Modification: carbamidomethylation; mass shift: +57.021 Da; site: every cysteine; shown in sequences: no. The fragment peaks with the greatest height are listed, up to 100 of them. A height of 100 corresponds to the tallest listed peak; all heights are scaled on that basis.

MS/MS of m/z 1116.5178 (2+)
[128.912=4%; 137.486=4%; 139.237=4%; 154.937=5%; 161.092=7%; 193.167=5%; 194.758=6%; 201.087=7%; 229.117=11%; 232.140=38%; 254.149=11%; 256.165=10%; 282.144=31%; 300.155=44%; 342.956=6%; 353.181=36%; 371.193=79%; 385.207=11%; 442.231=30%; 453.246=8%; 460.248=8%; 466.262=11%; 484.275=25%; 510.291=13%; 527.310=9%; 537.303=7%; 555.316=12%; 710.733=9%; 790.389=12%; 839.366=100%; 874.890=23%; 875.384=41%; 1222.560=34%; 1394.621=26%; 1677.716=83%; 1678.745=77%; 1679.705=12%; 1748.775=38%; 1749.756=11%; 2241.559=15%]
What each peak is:
* 232.140 = y2
* 460.248 = y4
* 790.389 = y7
* 1222.560 = y13
* 1394.621 = y15
* 1677.716 = y18
* 839.366 = y18^2+
* 1748.775 = y19
* 874.890 = y19^2+
* 229.117 = b2
* 300.155 = b3
* 371.193 = b4
* 484.275 = b5
* 555.316 = b6
* 282.144 = b3-H2O
* 353.181 = b4-H2O
* 466.262 = b5-H2O
* 537.303 = b6-H2O
* 256.165 = internal AAI
* 875.384 = y19^2+ iso1
Potential peptides:
1. EVAAIAPGEGDGGGGGFGSWLDGR: 0.90
Mods: none; Chemical formula: C96H142N28O34; Theoretical neutral mass: 2231.0243 Da; Matched intensity: 73%; Bonds covered: 10 of 23; Precursor neutral mass: 2231.021 Da; Residues the ladder does not order: E1-V2, P7-E9, G10-D11, G12-F17, G18-W20, L21-D22, G23-R24

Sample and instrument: Sample: Homo sapiens. Note that fragmentation was by HCD.